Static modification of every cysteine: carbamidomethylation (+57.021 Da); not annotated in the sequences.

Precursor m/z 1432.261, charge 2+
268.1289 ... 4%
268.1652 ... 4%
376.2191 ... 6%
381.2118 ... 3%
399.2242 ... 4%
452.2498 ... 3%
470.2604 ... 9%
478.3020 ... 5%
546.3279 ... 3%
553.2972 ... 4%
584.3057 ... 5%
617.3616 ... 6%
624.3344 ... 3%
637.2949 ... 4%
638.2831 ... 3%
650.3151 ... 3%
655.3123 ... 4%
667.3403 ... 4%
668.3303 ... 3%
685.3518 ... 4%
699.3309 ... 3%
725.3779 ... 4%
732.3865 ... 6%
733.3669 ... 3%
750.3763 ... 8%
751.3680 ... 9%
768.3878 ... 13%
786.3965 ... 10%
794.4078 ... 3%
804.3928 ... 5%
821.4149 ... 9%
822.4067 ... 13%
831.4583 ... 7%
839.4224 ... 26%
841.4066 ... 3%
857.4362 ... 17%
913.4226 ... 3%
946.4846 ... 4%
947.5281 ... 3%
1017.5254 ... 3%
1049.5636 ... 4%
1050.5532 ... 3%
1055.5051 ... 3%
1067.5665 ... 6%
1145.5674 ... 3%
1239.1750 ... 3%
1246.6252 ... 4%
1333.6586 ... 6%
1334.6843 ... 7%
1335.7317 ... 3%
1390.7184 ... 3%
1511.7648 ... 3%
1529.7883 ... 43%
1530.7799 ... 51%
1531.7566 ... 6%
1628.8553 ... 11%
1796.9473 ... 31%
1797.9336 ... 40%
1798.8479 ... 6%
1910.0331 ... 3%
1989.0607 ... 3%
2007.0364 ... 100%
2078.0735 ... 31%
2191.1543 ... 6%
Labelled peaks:
376.2191	y4
546.3279	y6
617.3616	y7
732.3865	y8
831.4583	y9
946.4846	y10
1017.5254	y11
1145.5674	y12
1246.6252	y13
1333.6586	y14
1529.7883	y16
1628.8553	y17
1796.9473	y19
1910.0331	y20
2007.0364	y21
2078.0735	y22
2191.1543	y23
786.3965	b8
857.4362	b9
1067.5665	b11
1511.7648	y16-H2O
1989.0607	y21-H2O
655.3123	b7-H2O
768.3878	b8-H2O
839.4224	b9-H2O
1049.5636	b11-H2O
1050.5532	b11-NH3
268.1652	internal PAV
399.2242	internal PSTL
470.2604	internal PSTLA
478.3020	internal PLPAV
584.3057	internal PVSTQA
1530.7799	y16 isotope
Interpretation: TATNPSTLAPLPAVPVSTQADVDAAVSAAK (confidence 99%)
Modifications: none
Intensity explained: 71%
Bonds covered: 17 of 29
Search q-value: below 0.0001
Species: Sordaria macrospora
Neutral mass: 2862.507 Da

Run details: Sample organism: Sordaria macrospora. The sample: strain: R19027 (wild type); genotype: wild type; genome: PRJNA391581; material: mycelium; time: 7 days; medium: BMM liquid medium; method: trypsin digestion, pH 8. The proteins were cleaved with trypsin.